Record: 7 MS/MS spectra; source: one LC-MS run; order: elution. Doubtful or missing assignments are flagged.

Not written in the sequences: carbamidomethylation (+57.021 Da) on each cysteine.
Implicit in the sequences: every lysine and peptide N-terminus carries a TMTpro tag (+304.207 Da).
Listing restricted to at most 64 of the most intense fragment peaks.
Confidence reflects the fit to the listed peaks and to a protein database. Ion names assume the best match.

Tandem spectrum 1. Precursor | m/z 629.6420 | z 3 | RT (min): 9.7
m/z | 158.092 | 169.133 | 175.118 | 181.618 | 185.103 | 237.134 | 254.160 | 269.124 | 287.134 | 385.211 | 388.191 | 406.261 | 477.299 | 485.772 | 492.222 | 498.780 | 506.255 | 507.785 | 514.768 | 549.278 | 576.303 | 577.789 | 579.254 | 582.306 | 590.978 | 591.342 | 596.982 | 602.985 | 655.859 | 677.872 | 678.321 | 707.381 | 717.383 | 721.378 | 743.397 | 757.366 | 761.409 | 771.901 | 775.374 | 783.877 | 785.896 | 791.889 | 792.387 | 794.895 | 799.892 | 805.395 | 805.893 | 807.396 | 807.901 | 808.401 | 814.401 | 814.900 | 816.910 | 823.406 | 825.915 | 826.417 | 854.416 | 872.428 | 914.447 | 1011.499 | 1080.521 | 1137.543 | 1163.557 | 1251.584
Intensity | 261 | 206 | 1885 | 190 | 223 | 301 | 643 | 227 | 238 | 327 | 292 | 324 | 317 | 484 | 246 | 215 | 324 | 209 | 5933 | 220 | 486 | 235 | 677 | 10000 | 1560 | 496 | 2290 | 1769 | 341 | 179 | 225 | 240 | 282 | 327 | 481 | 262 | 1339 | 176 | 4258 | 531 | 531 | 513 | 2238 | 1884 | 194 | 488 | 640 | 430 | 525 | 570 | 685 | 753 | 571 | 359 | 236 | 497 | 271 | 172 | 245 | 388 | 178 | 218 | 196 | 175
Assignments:
* 175.12 = y1 +R
* 492.22 = y4 +GME
* 579.25 = y5 +S
* 678.32 = y6 +V
* 775.37 = y7 +P
* 388.19 = y7++
* 514.77 = y9++ +PR
* 406.26 = b1 +T
* 477.30 = b2 +A
* 591.34 = b3 +N
* 792.39 = b12++
* 158.09 = y1-NH3
* 287.13 = y2-NH3
* 757.37 = y7-H2O
* 914.45 = y8-NH3
* 1011.50 = y9-NH3
* 506.26 = y9-NH3++
* 549.28 = y10-H3PO4++
* 761.41 = b5-H3PO4
* 507.79 = b7-H3PO4++
* 677.87 = b11-H3PO4++
* 743.40 = b12-H3PO4++
* 596.98 = precursor-H3PO4+++
* 254.16 = internal PR
Candidate: TANTS[+79.9663]PRPVSGMER
ID confidence: 99%

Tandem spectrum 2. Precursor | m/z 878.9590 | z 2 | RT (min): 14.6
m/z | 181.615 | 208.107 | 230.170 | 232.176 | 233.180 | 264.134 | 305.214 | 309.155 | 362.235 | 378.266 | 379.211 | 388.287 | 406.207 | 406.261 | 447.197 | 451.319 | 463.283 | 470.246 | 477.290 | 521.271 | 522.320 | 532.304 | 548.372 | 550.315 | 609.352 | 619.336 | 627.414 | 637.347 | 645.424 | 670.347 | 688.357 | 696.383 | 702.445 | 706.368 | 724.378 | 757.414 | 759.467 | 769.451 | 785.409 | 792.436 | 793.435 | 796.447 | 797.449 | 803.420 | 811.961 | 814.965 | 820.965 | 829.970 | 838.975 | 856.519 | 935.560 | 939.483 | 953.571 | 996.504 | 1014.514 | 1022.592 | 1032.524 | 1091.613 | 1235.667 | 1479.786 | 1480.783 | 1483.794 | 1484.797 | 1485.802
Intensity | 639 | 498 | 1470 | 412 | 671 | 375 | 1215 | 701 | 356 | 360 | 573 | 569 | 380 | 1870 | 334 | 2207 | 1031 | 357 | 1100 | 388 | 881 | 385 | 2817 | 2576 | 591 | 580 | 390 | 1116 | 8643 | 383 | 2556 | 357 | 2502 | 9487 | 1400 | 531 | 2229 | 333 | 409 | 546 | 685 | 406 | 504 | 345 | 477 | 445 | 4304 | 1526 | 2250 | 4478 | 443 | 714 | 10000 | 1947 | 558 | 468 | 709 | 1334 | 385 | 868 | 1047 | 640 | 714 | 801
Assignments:
* 451.32 = y1 +K
* 548.37 = y2 +P
* 645.42 = y3 +P
* 702.45 = y4 +G
* 759.47 = y5 +G
* 856.52 = y6 +P
* 953.57 = y7 +P
* 477.29 = y7++
* 406.26 = b1 +T
* 463.28 = b2 +G
* 550.32 = b3 +S
* 637.35 = b4 +S
* 627.41 = y3-H2O
* 1022.59 = y8-H3PO4
* 532.30 = b3-H2O
* 619.34 = b4-H2O
* 706.37 = b5-H3PO4
* 803.42 = b6-H3PO4
* 1014.51 = b9-H3PO4
* 378.27 = a1
* 522.32 = a3
* 609.35 = a4
* 829.97 = precursor-H3PO4++
* 309.16 = internal PPGG
* 406.21 = internal PPGGP
* 305.21 = whole tag
Candidate: TGSSS[+79.9663]PPGGPPK
ID confidence: 99%

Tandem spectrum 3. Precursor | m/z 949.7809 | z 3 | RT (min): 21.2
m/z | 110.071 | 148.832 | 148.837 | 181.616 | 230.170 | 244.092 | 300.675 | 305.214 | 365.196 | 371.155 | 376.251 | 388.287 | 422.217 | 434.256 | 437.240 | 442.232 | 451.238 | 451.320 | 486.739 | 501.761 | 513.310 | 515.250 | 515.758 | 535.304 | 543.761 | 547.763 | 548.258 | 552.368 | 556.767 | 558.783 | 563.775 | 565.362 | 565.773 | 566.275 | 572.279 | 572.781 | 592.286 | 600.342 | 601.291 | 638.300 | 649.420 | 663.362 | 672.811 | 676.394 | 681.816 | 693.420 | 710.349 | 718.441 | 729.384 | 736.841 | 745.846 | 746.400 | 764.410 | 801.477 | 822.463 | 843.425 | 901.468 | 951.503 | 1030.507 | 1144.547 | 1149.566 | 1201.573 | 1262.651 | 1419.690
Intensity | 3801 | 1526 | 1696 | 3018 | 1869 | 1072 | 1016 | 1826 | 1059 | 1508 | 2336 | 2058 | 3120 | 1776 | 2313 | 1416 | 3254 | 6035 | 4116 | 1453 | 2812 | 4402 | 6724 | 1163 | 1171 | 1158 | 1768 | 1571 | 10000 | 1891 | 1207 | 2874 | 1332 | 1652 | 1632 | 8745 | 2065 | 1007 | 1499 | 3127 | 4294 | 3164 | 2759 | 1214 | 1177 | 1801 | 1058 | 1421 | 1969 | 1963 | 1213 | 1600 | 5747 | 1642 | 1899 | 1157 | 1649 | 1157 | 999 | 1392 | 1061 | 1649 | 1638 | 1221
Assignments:
* 1030.51 = y10
* 515.76 = y10++
* 566.28 = y11++ +T
* 110.07 = immonium H
* 305.21 = whole tag
Candidate: M[+15.9949]NHLPEDMENALTGSQ[+0.9840]SSHASLR via the M+1 peak
ID confidence: 25%
Alternative assignments: M[+15.9949]N[+0.9840]HLPEDMENALTGSQSSHASLR via the M+1 peak (10%)

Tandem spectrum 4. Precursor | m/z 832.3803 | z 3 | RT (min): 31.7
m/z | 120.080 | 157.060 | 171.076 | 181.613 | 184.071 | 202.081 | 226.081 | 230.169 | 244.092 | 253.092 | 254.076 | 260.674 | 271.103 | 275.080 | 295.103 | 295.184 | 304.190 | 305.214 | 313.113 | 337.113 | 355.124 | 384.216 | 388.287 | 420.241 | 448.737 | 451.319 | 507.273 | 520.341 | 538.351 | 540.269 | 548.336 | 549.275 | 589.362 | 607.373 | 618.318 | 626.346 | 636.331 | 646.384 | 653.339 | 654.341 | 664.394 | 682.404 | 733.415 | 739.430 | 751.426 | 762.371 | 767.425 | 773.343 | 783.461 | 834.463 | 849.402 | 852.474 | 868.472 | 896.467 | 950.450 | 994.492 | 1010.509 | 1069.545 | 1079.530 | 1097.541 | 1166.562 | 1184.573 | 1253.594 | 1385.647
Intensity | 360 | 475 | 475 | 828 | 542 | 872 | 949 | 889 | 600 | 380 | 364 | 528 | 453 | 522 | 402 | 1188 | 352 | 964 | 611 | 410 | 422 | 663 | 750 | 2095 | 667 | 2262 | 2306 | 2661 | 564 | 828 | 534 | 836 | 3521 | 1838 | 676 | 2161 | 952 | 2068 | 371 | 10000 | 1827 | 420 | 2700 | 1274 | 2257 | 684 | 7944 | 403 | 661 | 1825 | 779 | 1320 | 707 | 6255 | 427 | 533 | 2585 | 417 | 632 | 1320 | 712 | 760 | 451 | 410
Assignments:
* 451.32 = y1 +K
* 618.32 = y2 +S[+79.9663]
* 762.37 = y4 +GS
* 849.40 = y5 +S
* 950.45 = y6 +T
* 420.24 = b1 +D
* 507.27 = b2 +S
* 654.34 = b3 +F
* 767.43 = b4 +I
* 896.47 = b5 +E
* 1010.51 = b6 +N
* 1097.54 = b7 +S
* 1184.57 = b8 +S
* 1385.65 = b10 +SN
* 520.34 = y2-H3PO4
* 260.67 = y2-H3PO4++
* 607.37 = y3-H3PO4
* 304.19 = y3-H3PO4++
* 664.39 = y4-H3PO4
* 751.43 = y5-H3PO4
* 852.47 = y6-H3PO4
* 636.33 = b3-H2O
* 1079.53 = b7-H2O
* 1166.56 = b8-H2O
* 1253.59 = b9-H2O
* 626.35 = a3
* 739.43 = a4
* 868.47 = a5
* 1069.55 = a7
* 184.07 = internal NS-H2O
* 202.08 = internal NS
* 226.08 = internal EN-H2O
* 244.09 = internal EN
* 275.08 = internal NC
* 120.08 = immonium F
* 305.21 = whole tag
Candidate: DSFIENSSSNCTSGSS[+79.9663]K
ID confidence: 95%

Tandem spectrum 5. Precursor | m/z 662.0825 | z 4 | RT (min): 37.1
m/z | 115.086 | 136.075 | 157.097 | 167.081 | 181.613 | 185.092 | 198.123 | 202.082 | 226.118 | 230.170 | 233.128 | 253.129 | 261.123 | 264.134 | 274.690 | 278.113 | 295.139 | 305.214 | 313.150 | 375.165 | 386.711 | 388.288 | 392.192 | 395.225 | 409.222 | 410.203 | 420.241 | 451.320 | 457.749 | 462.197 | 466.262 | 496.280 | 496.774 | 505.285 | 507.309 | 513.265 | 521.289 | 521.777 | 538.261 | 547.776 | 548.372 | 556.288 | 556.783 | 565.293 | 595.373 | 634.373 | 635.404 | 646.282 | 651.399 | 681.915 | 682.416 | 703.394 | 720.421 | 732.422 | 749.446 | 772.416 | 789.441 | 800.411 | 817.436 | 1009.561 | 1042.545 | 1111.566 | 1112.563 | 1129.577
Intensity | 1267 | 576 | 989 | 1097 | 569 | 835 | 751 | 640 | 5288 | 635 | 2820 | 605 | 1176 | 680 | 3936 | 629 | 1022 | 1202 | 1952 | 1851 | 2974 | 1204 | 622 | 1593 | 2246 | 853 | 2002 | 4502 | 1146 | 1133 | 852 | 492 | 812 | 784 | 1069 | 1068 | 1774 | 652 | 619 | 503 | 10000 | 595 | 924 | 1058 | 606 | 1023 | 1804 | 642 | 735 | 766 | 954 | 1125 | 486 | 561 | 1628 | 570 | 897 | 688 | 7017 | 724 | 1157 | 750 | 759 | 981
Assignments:
* 451.32 = y1 +K
* 548.37 = y2 +P
* 274.69 = y2++
* 635.40 = y3 +S
* 749.45 = y4 +N
* 1009.56 = y6 +PY
* 505.29 = y6++
* 817.44 = y12++
* 420.24 = b1 +D
* 521.29 = b2 +T
* 634.37 = b3 +L
* 732.42 = y4-NH3
* 496.28 = y6-H2O++
* 496.77 = y6-NH3++
* 703.39 = b4-H3PO4
* 1042.55 = b7-H3PO4
* 1129.58 = b8-H3PO4
* 157.10 = internal SP-CO
* 167.08 = internal SP-H2O
* 185.09 = internal SP
* 198.12 = internal PQ-CO
* 202.08 = internal NS
* 226.12 = internal PQ
* 233.13 = internal PY-CO
* 261.12 = internal PY
* 278.11 = internal YN
* 295.14 = internal PQS-H2O
* 313.15 = internal PQS
* 375.17 = internal PYN
* 410.20 = internal PQSP
* 462.20 = internal SPYN
* 538.26 = internal PQSPQ
* 646.28 = internal PSPYNS
* 136.08 = immonium Y
* 305.21 = whole tag
Candidate: DTLS[+79.9663]NPQSPQPSPYNSPK
ID confidence: 98%

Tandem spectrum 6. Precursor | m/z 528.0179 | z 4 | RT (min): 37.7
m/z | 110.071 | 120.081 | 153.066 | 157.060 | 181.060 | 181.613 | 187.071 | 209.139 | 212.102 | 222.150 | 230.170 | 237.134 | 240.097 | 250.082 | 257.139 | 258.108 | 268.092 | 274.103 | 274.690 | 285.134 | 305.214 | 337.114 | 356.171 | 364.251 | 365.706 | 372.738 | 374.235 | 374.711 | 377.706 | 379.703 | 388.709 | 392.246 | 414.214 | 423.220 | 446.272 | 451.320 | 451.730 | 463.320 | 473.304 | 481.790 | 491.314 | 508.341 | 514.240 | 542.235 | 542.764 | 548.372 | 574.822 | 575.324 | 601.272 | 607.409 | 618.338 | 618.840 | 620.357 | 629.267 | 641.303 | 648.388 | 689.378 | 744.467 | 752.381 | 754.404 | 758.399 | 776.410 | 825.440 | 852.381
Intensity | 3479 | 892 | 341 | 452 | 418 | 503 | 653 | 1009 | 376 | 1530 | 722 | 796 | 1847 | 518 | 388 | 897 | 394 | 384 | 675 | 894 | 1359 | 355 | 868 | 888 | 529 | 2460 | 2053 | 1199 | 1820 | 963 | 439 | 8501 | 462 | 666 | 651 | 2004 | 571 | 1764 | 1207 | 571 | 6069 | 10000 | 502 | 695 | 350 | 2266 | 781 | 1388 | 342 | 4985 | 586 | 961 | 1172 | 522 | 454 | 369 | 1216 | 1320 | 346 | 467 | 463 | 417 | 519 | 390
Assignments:
* 451.32 = y1 +K
* 508.34 = y2 +G
* 607.41 = y3 +V
* 744.47 = y4 +H
* 372.74 = y4++
* 446.27 = y5++ +F
* 481.79 = y6++ +A
* 574.82 = y8++ +GE
* 618.34 = y9++ +S
* 392.25 = b1 +S
* 491.31 = b2 +V
* 620.36 = b3 +E
* 473.30 = b2-H2O
* 689.38 = b4-H3PO4
* 776.41 = b5-H3PO4
* 364.25 = a1
* 463.32 = a2
* 187.07 = internal GE
* 209.14 = internal HV-CO
* 237.13 = internal HV
* 240.10 = internal GEA-H2O
* 257.14 = internal FH-CO
* 258.11 = internal GEA
* 274.10 = internal SGE
* 285.13 = internal FH
* 356.17 = internal AFH
* 110.07 = immonium H
* 120.08 = immonium F
* 305.21 = whole tag
Candidate: SVES[+79.9663]SSGEAFHVGK
ID confidence: 85%
Alternative assignments: SVESS[+79.9663]SGEAFHVGK (15%)
The fragments leave the site open.

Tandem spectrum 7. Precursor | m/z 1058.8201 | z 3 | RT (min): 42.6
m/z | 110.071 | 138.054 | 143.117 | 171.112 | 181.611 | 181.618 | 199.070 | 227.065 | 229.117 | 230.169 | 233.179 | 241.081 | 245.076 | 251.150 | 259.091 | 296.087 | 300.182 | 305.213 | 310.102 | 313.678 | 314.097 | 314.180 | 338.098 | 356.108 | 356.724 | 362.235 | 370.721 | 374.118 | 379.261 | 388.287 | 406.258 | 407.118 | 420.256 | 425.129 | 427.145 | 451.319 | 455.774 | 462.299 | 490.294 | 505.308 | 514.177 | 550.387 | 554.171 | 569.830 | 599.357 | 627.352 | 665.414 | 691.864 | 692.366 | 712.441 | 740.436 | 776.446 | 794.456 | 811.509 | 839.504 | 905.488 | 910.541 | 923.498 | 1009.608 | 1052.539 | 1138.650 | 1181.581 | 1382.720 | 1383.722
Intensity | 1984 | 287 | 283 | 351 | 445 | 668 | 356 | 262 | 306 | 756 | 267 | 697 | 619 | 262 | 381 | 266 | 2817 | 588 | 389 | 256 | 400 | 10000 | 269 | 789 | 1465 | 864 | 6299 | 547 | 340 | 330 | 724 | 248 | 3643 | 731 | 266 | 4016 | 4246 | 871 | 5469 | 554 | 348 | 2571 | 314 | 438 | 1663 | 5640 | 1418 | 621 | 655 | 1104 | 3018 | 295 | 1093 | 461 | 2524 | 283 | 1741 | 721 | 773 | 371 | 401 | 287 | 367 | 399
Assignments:
* 451.32 = y1 +K
* 550.39 = y2 +V
* 665.41 = y3 +D
* 794.46 = y4 +E
* 923.50 = y5 +E
* 1052.54 = y6 +E
* 1181.58 = y7 +E
* 362.24 = b1 +G
* 490.29 = b2 +Q
* 627.35 = b3 +H
* 314.18 = b3++
* 740.44 = b4 +L
* 370.72 = b4++
* 839.50 = b5 +V
* 420.26 = b5++
* 910.54 = b6 +A
* 455.77 = b6++
* 1009.61 = b7 +V
* 505.31 = b7++
* 1138.65 = b8 +E
* 569.83 = b8++
* 1382.72 = b10 +ED
* 691.86 = b10++
* 776.45 = y4-H2O
* 905.49 = y5-H2O
* 462.30 = a2
* 599.36 = a3
* 712.44 = a4
* 811.51 = a5
* 143.12 = internal VA-CO
* 171.11 = internal VA
* 227.07 = internal ED-H2O
* 229.12 = internal VE
* 241.08 = internal EE-H2O
* 245.08 = internal ED
* 251.15 = internal HL
* 259.09 = internal EE
* 356.11 = internal EED-H2O
* 374.12 = internal EED
* 110.07 = immonium H
* 305.21 = whole tag
* 692.37 = b10++ M+1
* 1383.72 = b10 M+1
Candidate: GQHLVAVEEDAES[+79.9663]EDEEEEDVK
ID confidence: 99%

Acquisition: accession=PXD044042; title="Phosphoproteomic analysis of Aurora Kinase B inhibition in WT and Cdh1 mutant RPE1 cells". This sample is of Homo sapiens origin. The study asks how inhibition of Aurora kinase B with barasertib changes protein phosphorylation in wild-type and Cdh1 mutant RPE1 cells. Conditions were multiplexed with TMT16 labelling, and phosphopeptides were enriched and analysed; both runs hold the pooled labelled mix. Experimental condition: strain: RPE1; material: cells; tmt mix: wild type and Cdh1 mutant, barasertib and untreated. The proteins underwent trypsin digestion. Note that the data were acquired on Orbitrap Eclipse with HCD fragmentation.